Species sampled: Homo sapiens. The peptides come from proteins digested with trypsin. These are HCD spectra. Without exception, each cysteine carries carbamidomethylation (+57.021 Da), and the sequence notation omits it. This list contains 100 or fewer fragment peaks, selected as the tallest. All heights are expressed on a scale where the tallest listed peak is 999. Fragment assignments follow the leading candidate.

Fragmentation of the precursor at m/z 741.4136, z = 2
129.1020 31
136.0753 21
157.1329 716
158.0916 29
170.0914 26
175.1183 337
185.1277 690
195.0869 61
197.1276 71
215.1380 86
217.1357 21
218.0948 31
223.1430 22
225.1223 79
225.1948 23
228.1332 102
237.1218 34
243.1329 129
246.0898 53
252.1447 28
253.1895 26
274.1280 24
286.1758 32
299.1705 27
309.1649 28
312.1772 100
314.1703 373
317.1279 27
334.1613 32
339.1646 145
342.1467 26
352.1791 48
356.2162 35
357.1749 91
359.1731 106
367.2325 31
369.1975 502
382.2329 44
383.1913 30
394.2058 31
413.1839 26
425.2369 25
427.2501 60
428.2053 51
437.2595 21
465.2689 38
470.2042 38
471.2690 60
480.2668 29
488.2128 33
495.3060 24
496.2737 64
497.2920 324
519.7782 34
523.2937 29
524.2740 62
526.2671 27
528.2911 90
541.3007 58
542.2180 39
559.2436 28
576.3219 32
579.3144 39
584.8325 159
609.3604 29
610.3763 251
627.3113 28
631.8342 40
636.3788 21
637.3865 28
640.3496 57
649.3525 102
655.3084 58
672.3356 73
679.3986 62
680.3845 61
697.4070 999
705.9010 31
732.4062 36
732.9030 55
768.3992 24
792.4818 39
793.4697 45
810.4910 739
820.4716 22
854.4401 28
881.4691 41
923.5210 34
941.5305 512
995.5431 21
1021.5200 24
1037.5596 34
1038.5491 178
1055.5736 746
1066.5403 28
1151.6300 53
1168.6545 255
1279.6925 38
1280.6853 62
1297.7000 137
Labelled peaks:
y1 +R 175.1183
y2 +H 312.1772
y3 +G 369.1975
y4 +K 497.2920
y5 +L 610.3763
y6 +S 697.4070
y7 +L 810.4910
y8 +M 941.5305
y8^2 471.2690
y9 +N 1055.5736
y9^2 528.2911
y10 +L 1168.6545
y10^2 584.8325
y11 +E 1297.7000
y11^2 649.3525
y12^2 +L 705.9010
b2 +AL 185.1277
b3 +E 314.1703
b4 +L 427.2501
b5 +N 541.3007
b6 +M 672.3356
y1-NH3 158.0916
y4-NH3 480.2668
y6-H2O 679.3986
y6-NH3 680.3845
y7-H2O 792.4818
y7-NH3 793.4697
y8-H2O 923.5210
y9-H2O 1037.5596
y9-NH3 1038.5491
y9-NH3^2 519.7782
y10-NH3 1151.6300
y10-NH3^2 576.3219
y11-H2O 1279.6925
y11-H2O^2 640.3496
b5-NH3 524.2740
b6-NH3 655.3084
b7-NH3 768.3992
b8-H2O 854.4401
a2 157.1329
a3 286.1758
precursor-H2O^2 732.4062
precursor-NH3^2 732.9030
int(GH) 195.0869
int(LE-CO) 215.1380
int(NM-CO) 218.0948
int(LE-H2O) 225.1223
int(LN) 228.1332
int(LE) 243.1329
int(NM) 246.0898
int(ELN-H2O) 339.1646
int(LEL) 356.2162
int(ELN) 357.1749
int(LNM) 359.1731
int(ELNM) 488.2128
Assignment: ALELNMLSLKGHR, probability 0.99
Theoretical neutral mass: 1480.8184 Da | Backbone bonds with an ion: 12 of 12 | Taxon: Homo sapiens | Precursor neutral mass: 1480.813 Da | Residues whose order the peaks leave open: none